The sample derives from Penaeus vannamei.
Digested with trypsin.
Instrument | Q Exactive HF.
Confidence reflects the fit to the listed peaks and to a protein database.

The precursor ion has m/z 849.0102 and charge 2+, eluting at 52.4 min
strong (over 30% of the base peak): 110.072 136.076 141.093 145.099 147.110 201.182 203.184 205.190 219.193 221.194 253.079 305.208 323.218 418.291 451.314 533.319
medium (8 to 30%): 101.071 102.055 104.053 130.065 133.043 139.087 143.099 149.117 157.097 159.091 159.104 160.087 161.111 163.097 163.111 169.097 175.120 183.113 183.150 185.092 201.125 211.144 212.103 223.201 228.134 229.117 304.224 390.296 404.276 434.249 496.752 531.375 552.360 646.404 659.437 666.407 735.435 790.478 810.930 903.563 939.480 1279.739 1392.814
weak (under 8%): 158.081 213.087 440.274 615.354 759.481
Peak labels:
- 451.314: y1
- 552.360: y2
- 666.407: y3
- 1279.739: y8
- 418.291: b1
- 531.375: b2
- 659.437: b3
- 790.478: b4
- 903.563: b5
- 390.296: a1
- 101.071: immonium Q
- 104.053: immonium M
Candidate: [iTRAQ8plex]-IIQMLQNTK[iTRAQ8plex] (prob. 99%)
Modifications: an iTRAQ 8-plex tag on the N-terminus and an iTRAQ 8-plex tag on K9
Monoisotopic mass: 1696.0167 Da
Precursor mass error: -6.4 ppm
Protein: MAM and LDL-receptor class A domain-containing protein 1 (C7M84_003985, A0A3R7P772)
Protein positions: 397-405
Protein's organism: Penaeus vannamei